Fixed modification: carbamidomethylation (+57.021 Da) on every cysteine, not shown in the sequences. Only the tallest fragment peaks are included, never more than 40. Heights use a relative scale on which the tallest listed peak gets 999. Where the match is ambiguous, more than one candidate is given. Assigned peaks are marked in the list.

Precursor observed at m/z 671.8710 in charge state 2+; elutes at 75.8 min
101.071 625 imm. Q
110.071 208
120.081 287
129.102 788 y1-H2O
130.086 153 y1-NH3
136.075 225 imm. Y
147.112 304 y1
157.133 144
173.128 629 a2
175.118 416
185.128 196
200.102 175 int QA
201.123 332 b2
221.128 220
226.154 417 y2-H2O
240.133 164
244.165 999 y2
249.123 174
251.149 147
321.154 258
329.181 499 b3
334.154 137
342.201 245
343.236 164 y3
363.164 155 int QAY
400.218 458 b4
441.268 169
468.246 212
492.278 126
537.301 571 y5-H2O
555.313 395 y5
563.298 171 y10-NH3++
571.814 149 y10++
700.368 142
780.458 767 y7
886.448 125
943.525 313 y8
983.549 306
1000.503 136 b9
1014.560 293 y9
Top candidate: SLQAYPKPDVPK
Confidence in the match: 99%
PTMs: none; Formula: C62H99N15O18; Monoisotopic mass: 1341.7293 Da; Explained intensity: 70%

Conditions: The sample was prepared from Homo sapiens. Recorded for this sample: strain: K562; treatment: none (nuclear proteome); extract: nuclear extract, FASP digest; method: label-free, UPS2 spike-in. Fragmentation: HCD.